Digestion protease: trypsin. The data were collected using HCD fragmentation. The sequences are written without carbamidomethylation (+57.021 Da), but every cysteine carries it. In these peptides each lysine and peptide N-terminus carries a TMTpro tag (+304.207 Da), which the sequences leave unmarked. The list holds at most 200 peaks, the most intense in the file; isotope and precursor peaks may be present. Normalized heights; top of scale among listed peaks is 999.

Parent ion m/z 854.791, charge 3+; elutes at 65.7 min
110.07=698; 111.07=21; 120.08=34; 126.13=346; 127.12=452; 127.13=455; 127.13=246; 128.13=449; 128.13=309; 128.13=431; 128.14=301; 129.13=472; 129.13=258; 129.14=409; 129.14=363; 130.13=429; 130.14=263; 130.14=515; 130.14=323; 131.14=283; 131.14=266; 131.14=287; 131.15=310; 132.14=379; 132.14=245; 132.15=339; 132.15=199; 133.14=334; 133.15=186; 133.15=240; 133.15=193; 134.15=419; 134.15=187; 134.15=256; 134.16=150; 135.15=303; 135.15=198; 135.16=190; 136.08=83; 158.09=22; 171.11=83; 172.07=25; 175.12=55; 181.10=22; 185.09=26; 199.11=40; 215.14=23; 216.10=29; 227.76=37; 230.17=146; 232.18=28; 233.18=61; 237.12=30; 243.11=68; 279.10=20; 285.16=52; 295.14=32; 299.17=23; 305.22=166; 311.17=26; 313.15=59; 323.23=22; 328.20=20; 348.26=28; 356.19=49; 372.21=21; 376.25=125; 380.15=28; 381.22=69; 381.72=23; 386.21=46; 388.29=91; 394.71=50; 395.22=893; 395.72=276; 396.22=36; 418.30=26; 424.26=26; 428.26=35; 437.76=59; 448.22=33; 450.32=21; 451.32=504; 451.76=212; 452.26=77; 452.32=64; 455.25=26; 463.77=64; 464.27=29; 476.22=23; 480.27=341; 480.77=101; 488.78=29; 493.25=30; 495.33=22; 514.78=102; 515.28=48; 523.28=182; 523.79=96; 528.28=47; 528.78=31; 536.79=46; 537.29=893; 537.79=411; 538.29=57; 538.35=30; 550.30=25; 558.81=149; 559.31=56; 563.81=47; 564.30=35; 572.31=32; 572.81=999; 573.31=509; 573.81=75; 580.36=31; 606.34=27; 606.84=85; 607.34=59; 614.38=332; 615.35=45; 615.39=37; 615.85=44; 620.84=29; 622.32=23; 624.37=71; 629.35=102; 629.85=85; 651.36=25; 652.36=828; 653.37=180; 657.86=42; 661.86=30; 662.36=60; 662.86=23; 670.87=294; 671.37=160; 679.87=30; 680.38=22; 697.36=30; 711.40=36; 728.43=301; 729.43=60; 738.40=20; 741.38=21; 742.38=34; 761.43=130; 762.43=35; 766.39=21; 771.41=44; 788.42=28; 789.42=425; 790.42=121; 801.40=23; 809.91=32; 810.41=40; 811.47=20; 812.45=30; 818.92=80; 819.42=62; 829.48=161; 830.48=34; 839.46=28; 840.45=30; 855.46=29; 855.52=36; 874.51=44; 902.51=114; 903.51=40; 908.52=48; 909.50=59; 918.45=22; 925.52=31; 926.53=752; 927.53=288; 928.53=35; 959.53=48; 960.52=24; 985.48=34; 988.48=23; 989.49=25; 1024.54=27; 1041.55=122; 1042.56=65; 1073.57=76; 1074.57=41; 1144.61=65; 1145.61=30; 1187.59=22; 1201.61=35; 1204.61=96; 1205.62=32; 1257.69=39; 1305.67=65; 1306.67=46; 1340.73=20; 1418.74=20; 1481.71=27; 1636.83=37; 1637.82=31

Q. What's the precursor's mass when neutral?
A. 2561.351 Da, from (m/z − 1.00728) × 3.

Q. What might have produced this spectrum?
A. AFEHLGNALTYDPTNYK
Reliability: very strong

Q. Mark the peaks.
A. y1 (451.32), y2 (614.38), y3 (728.43), y4 (829.48), y5 (926.53), y5++ (463.77), y6 (1041.55), y7 (1204.61), y8 (1305.67), y9 (1418.74), b1 (376.25), b3 (652.36), b4 (789.42), b4++ (395.22), b5 (902.51), b5++ (451.76), b6 (959.53), b6++ (480.27), b7 (1073.57), b7++ (537.29), b8 (1144.61), b8++ (572.81), b9 (1257.69), b9++ (629.35), b10++ (679.87), b12 (1636.83), b12++ (818.92), y3-NH3 (711.40), y4-H2O (811.47), y4-NH3 (812.45), y5-H2O (908.52), y5-NH3 (909.50), y5-NH3++ (455.25), y6-NH3 (1024.54), y7-NH3 (1187.59), b4-H2O (771.41), b4-H2O++ (386.21), b7-H2O++ (528.28), b8-H2O++ (563.81), b8-NH3++ (564.30), b9-NH3++ (620.84), b10-H2O (1340.73), b10-H2O++ (670.87), b12-H2O++ (809.91), b12-NH3++ (810.41), a1 (348.26), a2 (495.33), a3 (624.37), a4 (761.43), a5 (874.51), int LG (171.11), int GN (172.07), int PT-H2O (181.10), int PT (199.11), int LT (215.14), int TN (216.10), int GNA (243.11), int YD (279.10), int LGN (285.16), int PTN-H2O (295.14), int NAL (299.17), int PTN (313.15), int LGNA (356.19), int TYD (380.15), int PTNY (476.22), imm H (110.07), imm F (120.08), imm Y (136.08), whole tag (305.22), reporter (126.13), reporter (127.12), reporter (127.13), reporter (127.13), reporter (128.13), reporter (128.13), reporter (128.13), reporter (128.14), reporter (129.13), reporter (129.13), reporter (129.14), reporter (129.14), reporter (130.13), reporter (130.14), reporter (130.14), reporter (130.14), reporter (131.14), reporter (131.14), reporter (131.14), reporter (131.15), reporter (132.14), reporter (132.14), reporter (132.15), reporter (132.15), reporter (133.14), reporter (133.15), reporter (133.15), reporter (133.15), reporter (134.15), reporter (134.15), reporter (134.15), reporter (134.16), reporter (135.15), reporter (135.15), reporter (135.16), imm H isotope (111.07), b4++ isotope (395.72), b4++ 2nd isotope (396.22), b5++ isotope (452.26), y1 isotope (452.32), y5++ isotope (464.27), b6++ isotope (480.77), b7-H2O++ isotope (528.78), b7++ isotope (537.79), b7++ 2nd isotope (538.29), b8++ isotope (573.31), b8++ 2nd isotope (573.81), y2 isotope (615.39), b9++ isotope (629.85), b3 isotope (653.37), b10-H2O++ isotope (671.37), b10++ isotope (680.38), y3 isotope (729.43), a4 isotope (762.43), b4 isotope (790.42), b12++ isotope (819.42), y4 isotope (830.48), b5 isotope (903.51), y5 isotope (927.53), y5 2nd isotope (928.53), y6 isotope (1042.56), b7 isotope (1074.57), b8 isotope (1145.61), y7 isotope (1205.62), y8 isotope (1306.67), b12 isotope (1637.82)